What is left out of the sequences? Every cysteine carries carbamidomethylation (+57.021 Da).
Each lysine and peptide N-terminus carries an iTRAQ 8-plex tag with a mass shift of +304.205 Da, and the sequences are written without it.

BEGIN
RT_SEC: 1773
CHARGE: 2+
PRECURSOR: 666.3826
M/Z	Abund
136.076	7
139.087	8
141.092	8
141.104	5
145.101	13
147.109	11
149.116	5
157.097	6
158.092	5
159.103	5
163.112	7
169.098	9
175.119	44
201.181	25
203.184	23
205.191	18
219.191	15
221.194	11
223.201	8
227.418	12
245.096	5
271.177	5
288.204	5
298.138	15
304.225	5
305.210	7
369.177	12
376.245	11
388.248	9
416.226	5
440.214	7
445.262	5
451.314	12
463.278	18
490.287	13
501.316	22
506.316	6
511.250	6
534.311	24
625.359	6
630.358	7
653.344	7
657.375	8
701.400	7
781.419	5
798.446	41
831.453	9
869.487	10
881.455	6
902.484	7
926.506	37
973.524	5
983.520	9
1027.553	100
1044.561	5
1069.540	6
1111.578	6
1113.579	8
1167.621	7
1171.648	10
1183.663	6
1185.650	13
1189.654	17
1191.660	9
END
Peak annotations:
  175.119 y1+ +R
  288.204 y2+ +L
  501.316 y5+ +AAA
  630.358 y6+ +E
  701.400 y7+ +A
  798.446 y8+ +P
  869.487 y9+ +A
  926.506 y10+ +G
  463.278 b2+ +TG
  534.311 b3+ +A
  831.453 b6+ +PAE
  902.484 b7+ +A
  973.524 b8+ +A
  1044.561 b9+ +A
  158.092 y1-NH3+
  271.177 y2-NH3+
  781.419 y8-NH3+
  657.375 prec-H2O++
  298.138 int PAE
  369.177 int APAE
  440.214 int PAEAA
  511.250 int PAEAAA
  305.210 whole tag
Assignment: TGAPAEAAALR, probability 0.99
Elemental formula: C50[13C]7H98N17[15N]O18
Monoisotopic mass: 1330.7512 Da
Explained intensity: 39%
Precursor neutral mass: 1330.751 Da
Order taken from the database: none

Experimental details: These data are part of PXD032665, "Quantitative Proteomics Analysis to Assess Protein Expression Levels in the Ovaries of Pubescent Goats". Sample organism: Capra hircus. Recorded for this sample: strain: Anhui white goat; material: ovary; itraq mix: prepubertal and pubertal ovaries. The digestion used trypsin. The mass spectrometer used for acquisition was Q Exactive HF.